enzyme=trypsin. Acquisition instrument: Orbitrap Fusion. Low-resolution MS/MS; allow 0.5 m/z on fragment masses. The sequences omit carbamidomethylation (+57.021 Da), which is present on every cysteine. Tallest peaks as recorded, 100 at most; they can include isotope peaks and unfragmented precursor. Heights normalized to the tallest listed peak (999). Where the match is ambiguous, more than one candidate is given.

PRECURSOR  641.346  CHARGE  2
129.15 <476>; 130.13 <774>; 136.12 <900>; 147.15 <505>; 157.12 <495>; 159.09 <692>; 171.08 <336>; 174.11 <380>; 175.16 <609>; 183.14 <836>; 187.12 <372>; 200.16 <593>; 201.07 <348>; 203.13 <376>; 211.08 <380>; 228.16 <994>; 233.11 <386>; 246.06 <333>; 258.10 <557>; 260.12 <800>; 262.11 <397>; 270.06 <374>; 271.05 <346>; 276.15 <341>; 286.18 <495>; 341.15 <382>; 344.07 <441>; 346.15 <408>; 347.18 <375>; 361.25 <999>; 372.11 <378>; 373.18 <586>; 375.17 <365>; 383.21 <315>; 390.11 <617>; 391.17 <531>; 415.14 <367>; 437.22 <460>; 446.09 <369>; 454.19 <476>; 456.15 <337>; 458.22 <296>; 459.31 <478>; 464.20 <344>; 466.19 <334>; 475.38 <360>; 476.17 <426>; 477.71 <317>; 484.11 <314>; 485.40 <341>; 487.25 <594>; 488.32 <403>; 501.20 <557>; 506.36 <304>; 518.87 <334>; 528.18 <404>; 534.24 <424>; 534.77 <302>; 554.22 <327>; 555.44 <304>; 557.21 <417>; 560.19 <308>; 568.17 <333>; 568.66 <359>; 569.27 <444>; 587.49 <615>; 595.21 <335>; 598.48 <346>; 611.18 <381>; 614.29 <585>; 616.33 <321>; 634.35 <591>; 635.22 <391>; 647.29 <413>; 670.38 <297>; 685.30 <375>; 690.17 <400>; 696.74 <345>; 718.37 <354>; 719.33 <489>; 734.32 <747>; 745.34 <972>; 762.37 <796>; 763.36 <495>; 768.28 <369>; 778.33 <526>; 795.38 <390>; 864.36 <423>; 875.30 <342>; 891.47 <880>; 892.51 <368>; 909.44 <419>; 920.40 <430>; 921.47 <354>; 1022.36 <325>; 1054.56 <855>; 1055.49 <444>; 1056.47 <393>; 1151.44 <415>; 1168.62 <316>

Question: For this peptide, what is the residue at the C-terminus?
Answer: K = lysine.

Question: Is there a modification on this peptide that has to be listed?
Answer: The answer is no.

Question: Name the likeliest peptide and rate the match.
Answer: INYEQFNILK
Confidence: 99%

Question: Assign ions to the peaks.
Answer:
b(2)	228.16
Y immonium	136.12
y(7)	891.47
y(8)	1054.56
y(2)	260.12
y(6)	762.37
y(4)	487.25
a(2)	200.16
y(5)	634.35
y(3) or b(3)-H2O	373.18
y(1)	147.15
y(6) isotope	763.36
y(8) isotope	1055.49
b(7)	909.44
b(6)	795.38
b(2)-NH3	211.08
y(7) isotope	892.51
y(9)	1168.62

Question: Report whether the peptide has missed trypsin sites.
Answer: Missed cleavages: none.

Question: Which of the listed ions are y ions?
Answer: y1, y2, y4, y5, y6, y7, y8 and y9.